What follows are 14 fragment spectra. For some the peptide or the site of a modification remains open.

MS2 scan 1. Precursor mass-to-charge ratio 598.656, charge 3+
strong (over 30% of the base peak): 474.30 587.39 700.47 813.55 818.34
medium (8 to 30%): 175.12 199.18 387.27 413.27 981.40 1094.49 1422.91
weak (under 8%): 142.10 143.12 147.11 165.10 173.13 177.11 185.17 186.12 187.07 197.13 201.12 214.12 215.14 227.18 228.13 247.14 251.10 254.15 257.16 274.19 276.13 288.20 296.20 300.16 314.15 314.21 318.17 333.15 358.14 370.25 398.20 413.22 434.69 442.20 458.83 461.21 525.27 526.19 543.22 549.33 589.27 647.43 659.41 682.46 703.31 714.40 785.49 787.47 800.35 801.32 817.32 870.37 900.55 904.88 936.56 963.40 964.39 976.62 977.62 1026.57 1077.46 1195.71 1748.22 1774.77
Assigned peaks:
ion	m/z
y1 +R	175.12
y2 +V	274.19
y3 +L	387.27
y4 +S	474.30
y5 +L	587.39
y6 +L	700.47
y7 +I	813.55
y8 +Y	976.62
b2 +FQ	276.13
b3 +G	333.15
b4 +Q	461.21
b5 +Q	589.27
b6 +N	703.31
b7 +D	818.34
b8 +Y	981.40
b9 +I	1094.49
y2-NH3	257.16
y3-NH3	370.25
y6-H2O	682.46
b7-NH3	801.32
b8-H2O	963.40
b9-NH3	1077.46
LS-CO internal	173.13
IL-CO internal	199.18
LS internal	201.12
IL internal	227.18
LLS-H2O internal	296.20
QGQ internal	314.15
LLS internal	314.21
QND internal	358.14
QGQQ internal	442.20
Proposed sequence: FQGQQNDYILLSLVR
Conf.: 99%
Bond coverage: 13 of 14
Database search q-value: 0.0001
Order not fixed by the main ion series: F1-Q2

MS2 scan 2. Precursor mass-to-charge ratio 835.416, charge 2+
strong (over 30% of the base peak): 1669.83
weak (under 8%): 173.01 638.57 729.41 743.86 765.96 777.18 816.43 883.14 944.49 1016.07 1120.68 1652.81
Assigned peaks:
ion	m/z
y10	816.43
y11 +Q	944.49
precursor	1669.83
Proposed sequence: KGPQEADQGGTAVAAGGR
Conf.: 60%

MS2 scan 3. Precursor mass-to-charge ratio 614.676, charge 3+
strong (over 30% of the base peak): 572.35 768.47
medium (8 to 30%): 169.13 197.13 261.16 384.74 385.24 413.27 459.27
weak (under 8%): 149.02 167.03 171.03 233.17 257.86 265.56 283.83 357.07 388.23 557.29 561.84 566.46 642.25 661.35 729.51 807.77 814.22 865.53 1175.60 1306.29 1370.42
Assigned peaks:
ion	m/z
y4	388.23
y5 +A	459.27
y6 +L	572.35
y8 +PV	768.47
y8^2	384.74
y12^2	561.84
b2 +LF	261.16
a2	233.17
PV-CO internal	169.13
PV internal	197.13
Proposed sequence: LFVSEGSPGSLPVLAAAAR
Conf.: 90%
Bond coverage: 6 of 18
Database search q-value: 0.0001
Order not fixed by the main ion series: L1-F2, V3-S7, P8-L11, P12-V13, A16-R19

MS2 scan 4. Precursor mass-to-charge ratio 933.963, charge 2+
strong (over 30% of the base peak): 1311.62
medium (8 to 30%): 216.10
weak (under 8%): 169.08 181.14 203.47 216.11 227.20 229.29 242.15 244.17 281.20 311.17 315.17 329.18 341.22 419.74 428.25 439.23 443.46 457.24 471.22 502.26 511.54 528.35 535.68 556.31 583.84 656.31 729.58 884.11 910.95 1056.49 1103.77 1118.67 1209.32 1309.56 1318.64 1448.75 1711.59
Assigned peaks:
ion	m/z
y4	502.26
y10	1056.49
y13 +PGT	1311.62
y13^2	656.31
b2 +LQ	242.15
b3 +S	329.18
b4 +Q	457.24
b5 +V	556.31
y9-H2O^2	471.22
b3-H2O	311.17
b4-H2O	439.23
QS internal	216.10
SQV internal	315.17
Proposed sequence: LQSQVPGTPDAGVDTPER
Conf.: 90%
Bond coverage: 6 of 17
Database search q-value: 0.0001
Order not fixed by the main ion series: L1-Q2, P6-T8, P9-D14, T15-R18

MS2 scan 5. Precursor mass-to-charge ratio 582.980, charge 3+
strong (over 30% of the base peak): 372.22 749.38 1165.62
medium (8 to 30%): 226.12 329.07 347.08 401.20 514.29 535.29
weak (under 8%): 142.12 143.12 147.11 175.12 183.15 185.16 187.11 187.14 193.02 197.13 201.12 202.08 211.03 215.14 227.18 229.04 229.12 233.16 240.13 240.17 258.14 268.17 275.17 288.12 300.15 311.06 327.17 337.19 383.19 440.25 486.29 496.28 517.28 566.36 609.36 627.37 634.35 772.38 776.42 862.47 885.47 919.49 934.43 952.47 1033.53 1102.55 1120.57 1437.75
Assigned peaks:
ion	m/z
y1 +K	147.11
y2 +Q	275.17
y3 +P	372.22
y4 +Y	535.29
y5 +V	634.35
y6 +D	749.38
y7 +I	862.47
y8 +G	919.49
y9 +N	1033.53
y10 +S	1120.57
b2 +IT	215.14
b4 +AD	401.20
b5 +L	514.29
b6 +L	627.37
b9 +SNG	885.47
y2-NH3	258.14
y4-H2O	517.28
y10-H2O	1102.55
b2-H2O	197.13
b3-H2O	268.17
b4-H2O	383.19
b5-H2O	496.28
b6-H2O	609.36
a2	187.14
a5	486.29
LS internal	201.12
SN internal	202.08
PQ internal	226.12
LL internal	227.18
DL internal	229.12
TAD internal	288.12
ADL internal	300.15
Proposed sequence: ITADLLSNGIDVYPQK
Conf.: 99%
Bond coverage: 13 of 15
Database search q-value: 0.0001
Order not fixed by the main ion series: I1-T2, A3-D4

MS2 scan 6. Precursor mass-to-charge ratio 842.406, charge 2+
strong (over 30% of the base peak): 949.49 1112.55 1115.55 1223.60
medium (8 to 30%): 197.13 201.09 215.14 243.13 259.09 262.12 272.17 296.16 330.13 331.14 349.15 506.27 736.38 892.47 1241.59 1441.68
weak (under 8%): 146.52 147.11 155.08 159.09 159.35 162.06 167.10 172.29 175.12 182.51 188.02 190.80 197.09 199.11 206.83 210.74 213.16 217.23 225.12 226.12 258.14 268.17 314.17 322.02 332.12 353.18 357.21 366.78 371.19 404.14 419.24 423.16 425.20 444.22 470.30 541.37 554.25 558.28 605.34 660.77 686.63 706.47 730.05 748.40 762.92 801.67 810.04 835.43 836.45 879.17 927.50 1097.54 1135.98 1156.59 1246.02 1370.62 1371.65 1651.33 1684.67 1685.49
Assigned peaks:
ion	m/z
y1 +R	175.12
y2 +P	272.17
y3 +F	419.24
y4 +S	506.27
y5 +V	605.34
y6 +M	736.38
y8 +GV	892.47
y9 +G	949.49
y10 +Y	1112.55
y11 +E	1241.59
y13 +AE	1441.68
b2 +EI	243.13
b3 +A	314.17
b2-H2O	225.12
b3-H2O	296.16
b4-H2O	425.20
b5-H2O	554.25
a2	215.14
AE internal	201.09
EE internal	259.09
AEE internal	330.13
Proposed sequence: EIAEEYGGVMVSFPR
Conf.: 99%
Bond coverage: 12 of 14
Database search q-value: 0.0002
Order not fixed by the main ion series: E1-I2, G8-V9

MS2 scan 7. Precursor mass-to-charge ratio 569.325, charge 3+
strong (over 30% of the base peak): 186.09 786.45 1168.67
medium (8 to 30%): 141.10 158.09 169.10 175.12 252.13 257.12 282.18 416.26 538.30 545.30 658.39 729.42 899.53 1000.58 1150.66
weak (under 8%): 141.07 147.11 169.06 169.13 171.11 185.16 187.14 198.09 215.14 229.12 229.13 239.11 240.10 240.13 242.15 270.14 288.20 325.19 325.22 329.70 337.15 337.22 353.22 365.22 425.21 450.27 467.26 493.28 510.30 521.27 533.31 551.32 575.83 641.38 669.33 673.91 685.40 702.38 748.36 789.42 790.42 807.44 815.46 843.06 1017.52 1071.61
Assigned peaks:
ion	m/z
y1 +R	175.12
y2 +L	288.20
y3 +Q	416.26
y4 +E	545.30
y5 +L	658.39
y5^2	329.70
y6 +A	729.42
y6^2	365.22
y7 +G	786.45
y8 +L	899.53
y8^2	450.27
y9 +T	1000.58
y10 +A	1071.61
y11 +P	1168.67
y12^2 +L	641.38
b2 +NA	186.09
b3 +A	257.12
b5 +PA	425.21
b6 +L	538.30
b9 +PAT	807.44
y11-H2O	1150.66
y11-H2O^2	575.83
b2-NH3	169.06
b3-H2O	239.11
b3-NH3	240.10
b4-NH3	337.15
b6-NH3	521.27
b9-H2O	789.42
a2	158.09
a3	229.13
a6	510.30
AP-CO internal	141.10
AP internal	169.10
LG internal	171.11
TL-CO internal	187.14
TL internal	215.14
AAP internal	240.13
QL internal	242.15
PAT-H2O internal	252.13
PAT internal	270.14
PAL internal	282.18
APAL internal	353.22
PALPAT internal	551.32
Proposed sequence: NAAPALPATLGALEQLR
Conf.: 99%
Bond coverage: 14 of 16
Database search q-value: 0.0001
Order not fixed by the main ion series: N1-A2, P4-A5

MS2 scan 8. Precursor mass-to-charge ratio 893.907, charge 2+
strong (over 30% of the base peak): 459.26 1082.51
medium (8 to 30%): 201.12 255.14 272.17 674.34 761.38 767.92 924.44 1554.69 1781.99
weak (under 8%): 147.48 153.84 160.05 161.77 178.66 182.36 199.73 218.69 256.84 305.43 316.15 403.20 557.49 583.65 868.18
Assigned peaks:
ion	m/z
y5	459.26
y7 +SQ	674.34
y8 +S	761.38
y9 +Y	924.44
y11 +SA	1082.51
b3 +DLS	316.15
a2	201.12
Proposed sequence: DLSSNSTSAYSSQPGSAK
Conf.: 90%
Bond coverage: 6 of 17
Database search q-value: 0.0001
Order not fixed by the main ion series: D1-S3, S4-T7, S8-A9, S12-Q13, P14-K18

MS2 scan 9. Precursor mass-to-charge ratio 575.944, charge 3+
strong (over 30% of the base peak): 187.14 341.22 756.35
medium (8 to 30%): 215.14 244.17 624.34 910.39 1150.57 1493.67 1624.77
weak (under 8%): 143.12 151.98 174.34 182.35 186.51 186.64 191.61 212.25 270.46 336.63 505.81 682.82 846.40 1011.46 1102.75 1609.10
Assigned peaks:
ion	m/z
y2 +PK	244.17
y3 +P	341.22
y6 +GPE	624.34
y9 +EEE	1011.46
y13^2	756.35
y14 +L	1624.77
b2 +TL	215.14
y12-H2O^2	682.82
y13-H2O	1493.67
a2	187.14
Proposed sequence: TLEENKEEEGPEPPK
Conf.: 90%
Bond coverage: 6 of 14
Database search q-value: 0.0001
Order not fixed by the main ion series: E3-K6, G10-E12, P14-K15

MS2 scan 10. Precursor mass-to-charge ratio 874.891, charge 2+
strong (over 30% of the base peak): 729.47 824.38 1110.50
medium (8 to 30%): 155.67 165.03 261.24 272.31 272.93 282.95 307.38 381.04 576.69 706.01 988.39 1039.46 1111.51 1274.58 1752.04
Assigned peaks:
ion	m/z
y9	824.38
y11 +SQ	1039.46
y12 +A	1110.50
Proposed sequence: LSGSMYASQGSSGSSQSK
Conf.: 60%

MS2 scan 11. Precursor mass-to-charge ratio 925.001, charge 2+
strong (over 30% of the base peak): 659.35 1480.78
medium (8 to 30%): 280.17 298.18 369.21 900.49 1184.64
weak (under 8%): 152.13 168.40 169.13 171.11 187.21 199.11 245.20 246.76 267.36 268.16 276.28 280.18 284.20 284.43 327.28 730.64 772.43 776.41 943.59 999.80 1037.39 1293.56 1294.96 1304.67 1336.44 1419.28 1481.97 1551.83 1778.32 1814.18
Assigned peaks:
ion	m/z
y6	659.35
y7 +L	772.43
y8 +Q	900.49
y11 +NGI	1184.64
y14 +PAQ	1480.78
y15 +A	1551.83
y15^2	776.41
b2 +TP	199.11
b3 +V	298.18
b4 +A	369.21
b3-H2O	280.17
a2	171.11
PVA internal	268.16
Proposed sequence: TPVAPAQNGIQLPVSNSR
Conf.: 90%
Bond coverage: 7 of 17
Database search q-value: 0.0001
Order not fixed by the main ion series: T1-P2, P5-Q7, N8-I10, P13-R18

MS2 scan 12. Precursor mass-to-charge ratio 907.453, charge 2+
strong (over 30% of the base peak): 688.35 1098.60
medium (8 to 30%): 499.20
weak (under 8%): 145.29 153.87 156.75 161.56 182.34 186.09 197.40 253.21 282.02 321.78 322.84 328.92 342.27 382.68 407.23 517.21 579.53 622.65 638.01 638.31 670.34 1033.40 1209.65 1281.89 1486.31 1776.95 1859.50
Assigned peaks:
ion	m/z
y6	688.35
y10	1098.60
b5	517.21
y6-H2O	670.34
y11-NH3	1209.65
b5-H2O	499.20
AN internal	186.09
Proposed sequence: EMANAAQPSLLPEESVK
Conf.: 60%

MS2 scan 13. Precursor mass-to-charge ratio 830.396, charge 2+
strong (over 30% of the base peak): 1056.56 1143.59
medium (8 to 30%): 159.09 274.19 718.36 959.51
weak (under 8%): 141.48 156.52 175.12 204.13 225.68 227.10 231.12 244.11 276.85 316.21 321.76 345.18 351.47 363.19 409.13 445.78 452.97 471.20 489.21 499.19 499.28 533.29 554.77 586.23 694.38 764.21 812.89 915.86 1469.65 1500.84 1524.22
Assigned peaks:
ion	m/z
y3 +ESK	363.19
y5 +AV	533.29
y9	959.51
y10 +P	1056.56
y11 +S	1143.59
y3-H2O	345.18
b5-H2O	499.19
b6-H2O	586.23
PE internal	227.10
GW internal	244.11
imm(W)	159.09
Proposed sequence: EGSGWSPPESLAVESK
Conf.: 90%
Bond coverage: 5 of 15
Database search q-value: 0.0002
Order not fixed by the main ion series: E1-W5, P8-L11, A12-V13, E14-K16

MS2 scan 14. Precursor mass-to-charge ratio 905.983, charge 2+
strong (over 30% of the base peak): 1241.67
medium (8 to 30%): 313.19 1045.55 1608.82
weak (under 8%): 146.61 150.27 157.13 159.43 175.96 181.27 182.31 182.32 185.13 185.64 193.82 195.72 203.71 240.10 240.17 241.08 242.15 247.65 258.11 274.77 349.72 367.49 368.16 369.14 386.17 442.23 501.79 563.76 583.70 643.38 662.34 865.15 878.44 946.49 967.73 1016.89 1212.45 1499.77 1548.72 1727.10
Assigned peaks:
ion	m/z
y10	1241.67
b3 +QAL	313.19
b4 +E	442.23
b13	1499.77
AL-CO internal	157.13
AL internal	185.13
EQ-H2O internal	240.10
QL internal	242.15
EQ internal	258.11
Proposed sequence: QALEQFNQLSQVLHR
Conf.: 85%
Bond coverage: 4 of 14
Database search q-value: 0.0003
Order not fixed by the main ion series: Q1-L3, F6-L13, H14-R15

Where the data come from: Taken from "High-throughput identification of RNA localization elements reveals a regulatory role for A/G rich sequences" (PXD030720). The sample was sourced from Mus musculus. Proteins were digested with trypsin. The instrument used was Q Exactive HF. The peak lists were processed by MaxQuant, which moves fragments of known charge to their 1+ m/z.